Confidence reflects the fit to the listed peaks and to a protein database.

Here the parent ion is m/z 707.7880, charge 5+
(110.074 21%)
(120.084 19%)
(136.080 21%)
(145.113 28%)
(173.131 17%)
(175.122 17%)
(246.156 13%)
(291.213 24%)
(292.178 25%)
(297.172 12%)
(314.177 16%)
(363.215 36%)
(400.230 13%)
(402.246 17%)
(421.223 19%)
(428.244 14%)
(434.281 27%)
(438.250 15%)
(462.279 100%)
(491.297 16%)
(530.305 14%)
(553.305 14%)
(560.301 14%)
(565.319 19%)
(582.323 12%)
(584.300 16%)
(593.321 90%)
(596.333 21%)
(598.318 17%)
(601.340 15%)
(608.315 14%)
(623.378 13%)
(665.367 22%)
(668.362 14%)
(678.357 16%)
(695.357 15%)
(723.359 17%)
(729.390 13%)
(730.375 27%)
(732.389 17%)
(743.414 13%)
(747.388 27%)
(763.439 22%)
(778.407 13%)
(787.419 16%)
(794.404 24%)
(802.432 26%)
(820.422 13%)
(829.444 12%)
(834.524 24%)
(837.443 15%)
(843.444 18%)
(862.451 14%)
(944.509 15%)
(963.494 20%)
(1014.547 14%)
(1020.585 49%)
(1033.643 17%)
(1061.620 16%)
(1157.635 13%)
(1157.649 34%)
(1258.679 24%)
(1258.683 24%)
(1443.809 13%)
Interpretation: (itraq4)-FAVMPGTGSGVSLGTAASLLESVTHGEAK(itraq4)AEK(itraq4)
Estimated probability: 0.90
Modified residues: an iTRAQ 4-plex tag on the N-terminus, an iTRAQ 4-plex tag on K29 and an iTRAQ 4-plex tag on K32
Elemental formula: C146[13C]9H256N39[15N]3O49S
Calculated mass: 3533.8765 Da
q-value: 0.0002
Taxon: Acidithiobacillus ferrooxidans
Assignments: imm. F = 120.084, y1 = 291.213, b1 = 292.178, b2 = 363.215, y2-18 = 402.246, a3 = 434.281, b3 = 462.279, y3 = 491.297, internal-GEAK(itraq4) = 530.305, b4 = 593.321, b6-18 = 729.390, b6 = 747.388, y12-18(2+) = 778.407, y12(2+) = 787.419, y22(3+) = 829.444, y5 = 834.524, y7 = 1020.585, y8 = 1157.649, y9 = 1258.683

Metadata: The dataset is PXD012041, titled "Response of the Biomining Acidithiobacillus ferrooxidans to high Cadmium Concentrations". The sample was obtained from Acidithiobacillus ferrooxidans ATCC 53993. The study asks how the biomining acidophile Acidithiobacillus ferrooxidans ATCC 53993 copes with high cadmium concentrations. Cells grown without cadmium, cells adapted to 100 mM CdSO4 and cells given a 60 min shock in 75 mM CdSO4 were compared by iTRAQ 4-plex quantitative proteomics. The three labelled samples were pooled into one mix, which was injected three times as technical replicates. Sample details: strain: ATCC 53993; material: cells; itraq mix: control (114), adapted to 100 mM CdSO4 (115), 60 min shock in 75 mM CdSO4 (116). Proteolysis was carried out with trypsin. Mass spectrometer used: TripleTOF 5600.